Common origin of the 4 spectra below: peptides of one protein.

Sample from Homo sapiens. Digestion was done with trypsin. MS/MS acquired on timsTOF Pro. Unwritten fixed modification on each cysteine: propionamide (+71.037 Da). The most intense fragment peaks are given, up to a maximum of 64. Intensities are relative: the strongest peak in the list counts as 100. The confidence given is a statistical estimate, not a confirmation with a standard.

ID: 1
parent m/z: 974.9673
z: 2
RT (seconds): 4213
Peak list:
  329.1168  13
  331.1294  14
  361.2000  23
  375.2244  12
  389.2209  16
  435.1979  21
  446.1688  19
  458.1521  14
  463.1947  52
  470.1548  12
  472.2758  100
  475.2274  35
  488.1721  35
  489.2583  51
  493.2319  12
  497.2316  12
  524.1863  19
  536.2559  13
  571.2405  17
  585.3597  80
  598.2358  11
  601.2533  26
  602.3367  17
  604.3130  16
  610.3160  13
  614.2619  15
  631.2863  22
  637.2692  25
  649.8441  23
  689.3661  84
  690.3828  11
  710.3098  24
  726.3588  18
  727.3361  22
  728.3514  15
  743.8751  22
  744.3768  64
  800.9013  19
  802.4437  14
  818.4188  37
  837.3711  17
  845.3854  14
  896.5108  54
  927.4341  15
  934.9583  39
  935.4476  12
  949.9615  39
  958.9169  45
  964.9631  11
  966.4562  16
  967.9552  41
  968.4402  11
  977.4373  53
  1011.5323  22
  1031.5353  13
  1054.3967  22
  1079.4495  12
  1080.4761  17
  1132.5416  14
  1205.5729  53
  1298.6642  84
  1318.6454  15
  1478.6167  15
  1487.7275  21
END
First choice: FSNNPALCNVESIQWR (prob. 0.99)
Labelled peaks:
ion	m/z
y2	361.2000
a4	435.1979
b4-NH3	446.1688
b4	463.1947
y3	489.2583
y4	602.3367
b6-NH3	614.2619
b6	631.2863
y5	689.3661
b7-H2O	726.3588
b7-NH3	727.3361
y12++	743.8751
b7	744.3768
y13++	800.9013
y6	818.4188
precursor-NH3++	966.4562
y8	1031.5353
y9	1205.5729
y10	1318.6454
Probable co-eluting peptide: FLQM[+15.9949]CNDDPDVLPDLK, charge 2, m/z 975.46; its peaks: y3 375.2244, b3 389.2209, y4 472.2758, b4 536.2559, y5 585.3597, y8 896.5108, y9 1011.5323, b8 1054.3967

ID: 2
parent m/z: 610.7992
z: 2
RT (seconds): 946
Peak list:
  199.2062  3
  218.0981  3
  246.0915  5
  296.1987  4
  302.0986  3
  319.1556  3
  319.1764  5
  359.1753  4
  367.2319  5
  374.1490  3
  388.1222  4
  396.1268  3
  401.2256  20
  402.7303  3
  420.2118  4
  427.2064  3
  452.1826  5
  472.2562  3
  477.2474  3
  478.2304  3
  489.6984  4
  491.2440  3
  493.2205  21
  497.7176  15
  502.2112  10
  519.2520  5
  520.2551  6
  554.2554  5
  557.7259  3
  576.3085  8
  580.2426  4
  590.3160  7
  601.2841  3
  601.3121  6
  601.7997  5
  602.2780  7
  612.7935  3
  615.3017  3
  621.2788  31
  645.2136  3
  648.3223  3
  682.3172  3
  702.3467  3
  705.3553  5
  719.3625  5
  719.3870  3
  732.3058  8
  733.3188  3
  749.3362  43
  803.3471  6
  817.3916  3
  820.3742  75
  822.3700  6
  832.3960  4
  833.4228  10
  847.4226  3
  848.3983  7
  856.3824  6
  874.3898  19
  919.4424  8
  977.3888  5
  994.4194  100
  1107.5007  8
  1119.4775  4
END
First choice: IICAQQCSGR (prob. 0.99)
Labelled peaks:
ion	m/z
int. CA-CO	218.0981
int. CA	246.0915
y3	319.1764
int. ICA	359.1753
int. CAQ	374.1490
b3	401.2256
b4	472.2562
y4	493.2205
y8++	497.7176
int. CAQQ	502.2112
y9++	554.2554
precursor-H2O++	601.7997
precursor-NH3++	602.2780
y5	621.2788
y6-NH3	732.3058
y6	749.3362
y7-NH3	803.3471
y7	820.3742
y8-NH3	977.3888
y8	994.4194
y9	1107.5007

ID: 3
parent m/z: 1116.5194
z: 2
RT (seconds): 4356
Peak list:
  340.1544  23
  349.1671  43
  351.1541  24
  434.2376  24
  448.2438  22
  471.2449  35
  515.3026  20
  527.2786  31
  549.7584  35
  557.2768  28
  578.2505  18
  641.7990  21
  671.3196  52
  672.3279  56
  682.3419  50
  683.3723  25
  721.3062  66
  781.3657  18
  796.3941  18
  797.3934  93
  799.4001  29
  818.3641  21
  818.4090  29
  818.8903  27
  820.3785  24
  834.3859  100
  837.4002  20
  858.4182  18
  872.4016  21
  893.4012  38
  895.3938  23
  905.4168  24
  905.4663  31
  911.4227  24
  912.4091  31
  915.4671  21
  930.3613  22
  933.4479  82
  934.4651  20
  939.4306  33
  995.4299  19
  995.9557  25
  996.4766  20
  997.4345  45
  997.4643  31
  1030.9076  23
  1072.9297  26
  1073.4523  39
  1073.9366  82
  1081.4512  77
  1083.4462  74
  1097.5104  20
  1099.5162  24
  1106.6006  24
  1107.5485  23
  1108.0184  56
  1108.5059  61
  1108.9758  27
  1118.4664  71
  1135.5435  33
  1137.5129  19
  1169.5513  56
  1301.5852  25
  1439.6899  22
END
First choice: EILDEAYVMASVDNPHVCR (prob. 0.98)
Labelled peaks:
ion	m/z
y2	349.1671
b4	471.2449
y11-NH3++	641.7990
b6	671.3196
y5	682.3419
y13++	781.3657
y6	796.3941
b7	834.3859
y15-H2O++	872.4016
y7-H2O	893.4012
a8	905.4663
y7	911.4227
b8	933.4479
y9	1097.5104
precursor-NH3++	1108.0184
b10	1135.5435

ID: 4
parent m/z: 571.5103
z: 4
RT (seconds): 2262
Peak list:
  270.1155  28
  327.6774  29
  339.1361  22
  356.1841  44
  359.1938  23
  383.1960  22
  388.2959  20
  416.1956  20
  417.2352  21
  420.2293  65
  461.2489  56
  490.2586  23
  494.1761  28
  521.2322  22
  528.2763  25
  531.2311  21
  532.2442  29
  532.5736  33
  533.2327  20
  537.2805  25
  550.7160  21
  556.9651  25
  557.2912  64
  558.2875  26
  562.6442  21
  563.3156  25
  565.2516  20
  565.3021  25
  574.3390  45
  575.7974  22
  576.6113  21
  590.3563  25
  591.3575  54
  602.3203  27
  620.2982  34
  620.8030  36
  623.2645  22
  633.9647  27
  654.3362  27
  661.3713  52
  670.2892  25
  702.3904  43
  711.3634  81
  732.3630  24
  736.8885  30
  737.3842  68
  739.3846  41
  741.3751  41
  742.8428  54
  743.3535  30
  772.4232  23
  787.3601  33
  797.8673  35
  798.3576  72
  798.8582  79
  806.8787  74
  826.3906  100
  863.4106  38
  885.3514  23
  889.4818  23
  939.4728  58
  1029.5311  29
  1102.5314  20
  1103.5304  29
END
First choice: GPDNCIQCAHYIDGPHCVK (prob. 0.99)
Labelled peaks:
ion	m/z
y5++	327.6774
y6++	356.1841
int. IDGP	383.1960
int. CIQ	416.1956
y3	420.2293
y4	557.2912
y10++	620.2982
y10++ isotope	620.8030
y15+++	633.9647
y5	654.3362
y6	711.3634
y12++	742.8428
y13-H2O++	797.8673
y13-NH3++	798.3576
y13-NH3++ isotope	798.8582
y13++	806.8787
y7	826.3906
y14++	863.4106
y8	939.4728
y9	1102.5314

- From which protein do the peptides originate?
  Epidermal growth factor receptor (EGFR, P00533).

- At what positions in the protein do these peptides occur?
  FSNNPALCNVESIQWR (150-165), IICAQQCSGR (213-222), GPDNCIQCAHYIDGPHCVK (575-593), EILDEAYVMASVDNPHVCR (758-776).

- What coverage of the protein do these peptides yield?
  64 of 1210 residues, which is 5%.